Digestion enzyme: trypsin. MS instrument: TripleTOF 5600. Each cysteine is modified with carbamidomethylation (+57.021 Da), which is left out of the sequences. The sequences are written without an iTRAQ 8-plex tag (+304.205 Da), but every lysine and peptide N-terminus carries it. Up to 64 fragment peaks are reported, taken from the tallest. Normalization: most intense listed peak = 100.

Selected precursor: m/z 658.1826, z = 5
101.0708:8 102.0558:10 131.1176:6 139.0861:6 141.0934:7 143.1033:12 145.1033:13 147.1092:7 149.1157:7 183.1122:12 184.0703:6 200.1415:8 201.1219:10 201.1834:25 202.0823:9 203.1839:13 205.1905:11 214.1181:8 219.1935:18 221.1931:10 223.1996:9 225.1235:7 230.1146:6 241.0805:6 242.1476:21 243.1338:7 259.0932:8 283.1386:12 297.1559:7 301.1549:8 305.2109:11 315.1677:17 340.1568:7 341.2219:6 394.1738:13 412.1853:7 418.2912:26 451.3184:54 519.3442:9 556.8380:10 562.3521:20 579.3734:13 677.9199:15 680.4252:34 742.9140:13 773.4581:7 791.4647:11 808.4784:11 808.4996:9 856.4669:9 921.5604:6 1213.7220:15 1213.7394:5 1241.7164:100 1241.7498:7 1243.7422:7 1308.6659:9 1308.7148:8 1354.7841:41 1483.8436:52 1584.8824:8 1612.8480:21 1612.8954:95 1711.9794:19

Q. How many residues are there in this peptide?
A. It has 24 residues.

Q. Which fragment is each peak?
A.
- y1+, 451.3184
- y2+, 579.3734
- y3+, 680.4252
- y4+, 808.4784
- y5+, 921.5604
- b1+, 418.2912
- b2+, 519.3442
- b8++, 556.8380
- b9+, 1241.7164
- b10+, 1354.7841
- b11+, 1483.8436
- b12+, 1612.8954
- b13+, 1711.9794
- b13++, 856.4669
- y2-NH3+, 562.3521
- y4-NH3+, 791.4647
- a9+, 1213.7220
- a12+, 1584.8824
- int SL-H2O, 183.1122
- int NS-H2O, 184.0703
- int SL, 201.1219
- int NS, 202.0823
- int VN, 214.1181
- int EL-H2O, 225.1235
- int QT, 230.1146
- int EE-H2O, 241.0805
- int LQ, 242.1476
- int EL, 243.1338
- int EE, 259.0932
- int NSL-H2O, 297.1559
- int NSL, 315.1677
- imm. Q, 101.0708
- imm. E, 102.0558
- cleaved tag, 305.2109

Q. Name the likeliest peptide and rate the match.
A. LTPRPTAAELEEVLQVNSLIQTQK (confidence 0.99)

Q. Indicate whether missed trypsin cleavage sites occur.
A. No.

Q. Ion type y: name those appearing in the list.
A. y1, y2, y3, y4 and y5.

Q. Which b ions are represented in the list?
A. b1, b2, b8, b9, b10, b11, b12 and b13.

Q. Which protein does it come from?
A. Extended synaptotagmin 1 (ESYT1, A0ABI7ZPZ3), residues 768 to 791.